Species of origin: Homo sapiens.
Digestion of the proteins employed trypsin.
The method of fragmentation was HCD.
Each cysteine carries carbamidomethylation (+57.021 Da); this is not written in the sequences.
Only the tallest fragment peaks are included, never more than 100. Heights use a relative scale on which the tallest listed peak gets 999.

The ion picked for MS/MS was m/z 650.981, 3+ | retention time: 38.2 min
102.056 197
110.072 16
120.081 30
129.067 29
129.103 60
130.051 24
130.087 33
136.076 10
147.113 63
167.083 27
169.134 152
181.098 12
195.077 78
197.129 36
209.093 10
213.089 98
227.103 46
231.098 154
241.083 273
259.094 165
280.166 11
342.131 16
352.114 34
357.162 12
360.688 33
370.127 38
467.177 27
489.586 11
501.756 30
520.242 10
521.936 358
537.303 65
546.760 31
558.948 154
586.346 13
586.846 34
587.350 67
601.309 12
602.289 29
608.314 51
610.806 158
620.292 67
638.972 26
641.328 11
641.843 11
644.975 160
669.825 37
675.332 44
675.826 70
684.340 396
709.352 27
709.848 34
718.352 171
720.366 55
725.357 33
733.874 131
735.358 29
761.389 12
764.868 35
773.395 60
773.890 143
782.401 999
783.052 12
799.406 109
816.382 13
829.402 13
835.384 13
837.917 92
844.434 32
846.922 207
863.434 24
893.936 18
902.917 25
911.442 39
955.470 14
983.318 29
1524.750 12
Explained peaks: 147.113 = y1 +K; 720.366 = y6; 360.688 = y6^2; 610.806 = y10^2; 684.340 = y11^2 +F; 733.874 = y12^2 +V; 782.401 = y13^2 +P; 521.936 = y13^3; 846.922 = y14^2 +E; 911.442 = y15^2 +E; 259.094 = b2 +EE; 902.917 = b15^2; 129.103 = y1-H2O; 130.087 = y1-NH3; 602.289 = y10-NH3^2; 675.332 = y11-H2O^2; 675.826 = y11-NH3^2; 725.357 = y12-NH3^2; 773.395 = y13-H2O^2; 773.890 = y13-NH3^2; 837.917 = y14-H2O^2; 241.083 = b2-H2O; 370.127 = b3-H2O; 467.177 = b4-H2O; 102.056 = a1; 231.098 = a2; 644.975 = precursor-H2O^3; 169.134 = int PV-CO; 197.129 = int PV; 209.093 = int EP-H2O; 227.103 = int EP; 120.081 = imm F
Suggested sequence: EEEPVFTRQDSNRSEK
ID confidence: 0.99
Molecular formula: C80H127N25O32
Intensity explained: 73%
Protein: Protein PRRC2C (PRRC2C, Q9Y520)
Species: Homo sapiens
Observed mass: 1949.921 Da
Residues whose order the peaks leave open: T7-D10, S11-E15